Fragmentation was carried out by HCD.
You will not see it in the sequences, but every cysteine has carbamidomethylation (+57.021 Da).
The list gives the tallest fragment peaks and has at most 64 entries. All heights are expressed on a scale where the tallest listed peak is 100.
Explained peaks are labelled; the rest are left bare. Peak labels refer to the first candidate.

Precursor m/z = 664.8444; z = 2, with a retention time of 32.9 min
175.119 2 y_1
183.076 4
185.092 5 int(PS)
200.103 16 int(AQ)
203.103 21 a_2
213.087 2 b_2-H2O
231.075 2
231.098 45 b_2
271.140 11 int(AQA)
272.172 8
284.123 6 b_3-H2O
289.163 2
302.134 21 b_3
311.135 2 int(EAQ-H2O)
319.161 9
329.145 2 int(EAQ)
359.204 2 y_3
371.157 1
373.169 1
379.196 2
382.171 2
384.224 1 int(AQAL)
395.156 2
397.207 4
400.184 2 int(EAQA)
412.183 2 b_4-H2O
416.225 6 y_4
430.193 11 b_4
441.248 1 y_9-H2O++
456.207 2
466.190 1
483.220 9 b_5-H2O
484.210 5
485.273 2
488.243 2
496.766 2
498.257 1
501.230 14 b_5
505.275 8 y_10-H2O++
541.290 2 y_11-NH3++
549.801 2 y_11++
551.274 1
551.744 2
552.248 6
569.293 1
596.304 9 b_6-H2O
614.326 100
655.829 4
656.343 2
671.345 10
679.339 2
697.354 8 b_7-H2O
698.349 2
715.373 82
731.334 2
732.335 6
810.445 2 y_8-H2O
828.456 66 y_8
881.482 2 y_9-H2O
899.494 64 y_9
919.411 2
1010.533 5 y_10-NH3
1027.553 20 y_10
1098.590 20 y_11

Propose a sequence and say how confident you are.
  TEAQALTPTGPSR 99%

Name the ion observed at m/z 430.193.
The signal at m/z 430.193 corresponds to b_4, namely the first 4 residues (TEAQ), charge 1+.